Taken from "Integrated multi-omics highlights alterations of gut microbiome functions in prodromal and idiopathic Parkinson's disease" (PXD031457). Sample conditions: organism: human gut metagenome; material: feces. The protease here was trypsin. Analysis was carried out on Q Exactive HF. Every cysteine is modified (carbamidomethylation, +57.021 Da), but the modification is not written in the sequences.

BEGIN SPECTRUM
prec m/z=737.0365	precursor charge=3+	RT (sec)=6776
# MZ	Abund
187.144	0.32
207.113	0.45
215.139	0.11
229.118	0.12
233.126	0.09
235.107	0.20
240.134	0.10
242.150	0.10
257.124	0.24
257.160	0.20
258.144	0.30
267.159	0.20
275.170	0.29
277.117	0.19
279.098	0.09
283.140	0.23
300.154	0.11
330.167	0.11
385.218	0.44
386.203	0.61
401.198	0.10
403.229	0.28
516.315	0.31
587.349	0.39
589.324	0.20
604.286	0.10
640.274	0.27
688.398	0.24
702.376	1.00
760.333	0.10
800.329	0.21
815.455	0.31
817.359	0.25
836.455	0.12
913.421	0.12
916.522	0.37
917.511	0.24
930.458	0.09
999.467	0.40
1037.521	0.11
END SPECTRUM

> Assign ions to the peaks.
275.170  y(2) +QK
403.229  y(3) +Q
516.315  y(4) +I
587.349  y(5) +A
702.376  y(6) +D
815.455  y(7) +L
916.522  y(8) +T
760.333  b(6)
817.359  b(7) +G
930.458  b(8) +L
257.160  y(2)-H2O
258.144  y(2)-NH3
385.218  y(3)-H2O
386.203  y(3)-NH3
800.329  b(7)-NH3
913.421  b(8)-NH3
999.467  b(9)-H2O
233.126  a(2)
187.144  internal TL-CO
207.113  internal SF-CO
215.139  internal TL
229.118  internal LD
235.107  internal SF
242.150  internal IQ
257.124  internal QQ
277.117  internal FE
283.140  internal PAN
300.154  internal LDA
330.167  internal TLD

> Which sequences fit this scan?
1. YPANWQGLSFETLDAIQQK | 0.98

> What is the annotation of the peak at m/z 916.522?
The ion at m/z 916.522 is y(8), corresponding to the last 8 residues (TLDAIQQK), charge 1+.